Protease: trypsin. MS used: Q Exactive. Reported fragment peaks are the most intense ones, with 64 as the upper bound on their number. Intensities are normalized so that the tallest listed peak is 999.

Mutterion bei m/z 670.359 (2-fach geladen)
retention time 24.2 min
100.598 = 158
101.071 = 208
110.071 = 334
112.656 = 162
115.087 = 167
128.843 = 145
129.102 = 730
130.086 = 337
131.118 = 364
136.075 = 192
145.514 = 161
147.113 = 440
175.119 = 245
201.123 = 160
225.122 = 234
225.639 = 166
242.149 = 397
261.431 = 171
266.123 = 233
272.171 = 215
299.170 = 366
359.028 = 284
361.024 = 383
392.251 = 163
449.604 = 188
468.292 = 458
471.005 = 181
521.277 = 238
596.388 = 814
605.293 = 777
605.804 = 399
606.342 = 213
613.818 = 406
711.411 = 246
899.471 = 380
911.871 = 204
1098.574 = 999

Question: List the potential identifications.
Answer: {"IQGAAGMDKPVPR": "very high, 99%"}

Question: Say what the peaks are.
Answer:
m/z 101.071: imm(Q)
m/z 175.119: y1
m/z 225.122: b2-NH3
m/z 242.149: b2
m/z 272.171: y2
m/z 299.170: b3
m/z 468.292: y4
m/z 521.277: y10++
m/z 596.388: y5
m/z 613.818: y12++
m/z 711.411: y6
m/z 899.471: y8
m/z 1098.574: y11

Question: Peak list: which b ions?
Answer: b2 and b3.

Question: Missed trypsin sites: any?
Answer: No, none.

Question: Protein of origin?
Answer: Si:dkey-283j8.1 (A0A671X802), residues 5 to 17.